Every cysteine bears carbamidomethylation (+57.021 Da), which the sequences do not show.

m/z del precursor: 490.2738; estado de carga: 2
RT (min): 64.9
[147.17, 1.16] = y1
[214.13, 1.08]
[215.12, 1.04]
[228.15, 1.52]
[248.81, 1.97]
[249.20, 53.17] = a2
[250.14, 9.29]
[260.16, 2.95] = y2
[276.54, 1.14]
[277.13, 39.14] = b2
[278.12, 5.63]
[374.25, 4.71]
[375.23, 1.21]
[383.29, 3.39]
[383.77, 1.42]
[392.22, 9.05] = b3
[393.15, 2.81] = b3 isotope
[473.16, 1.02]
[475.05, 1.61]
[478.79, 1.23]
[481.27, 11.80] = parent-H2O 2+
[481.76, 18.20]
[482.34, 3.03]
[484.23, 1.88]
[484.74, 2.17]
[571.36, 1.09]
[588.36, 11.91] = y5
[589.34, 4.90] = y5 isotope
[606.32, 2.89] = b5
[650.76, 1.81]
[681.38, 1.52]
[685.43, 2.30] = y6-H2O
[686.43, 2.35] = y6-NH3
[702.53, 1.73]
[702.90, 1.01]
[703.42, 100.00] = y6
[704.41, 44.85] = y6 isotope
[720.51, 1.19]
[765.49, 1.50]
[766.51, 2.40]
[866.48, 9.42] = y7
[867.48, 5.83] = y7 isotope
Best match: LYDTLNIK [0.99]
Modifications: none | Theoretical neutral mass: 978.5386 Da | Backbone bonds with an ion: 6 of 7 | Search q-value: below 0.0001 | Source protein: peptidylprolyl isomerase (AB1Y20_021047, A0AB34JJ14) | Residues whose order the peaks leave open: T4-L5

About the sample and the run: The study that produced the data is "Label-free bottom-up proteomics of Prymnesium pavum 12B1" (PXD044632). The sample under study is from Prymnesium parvum. Recorded for this sample: strain: 12B1; material: lyophilized cell pellet; extract: tryptic peptides (urea/SDS lysate). Digestion protease: trypsin. Instrument: Orbitrap Fusion (fragmentation by CID). The fragment scans are low resolution (about ±0.5 m/z).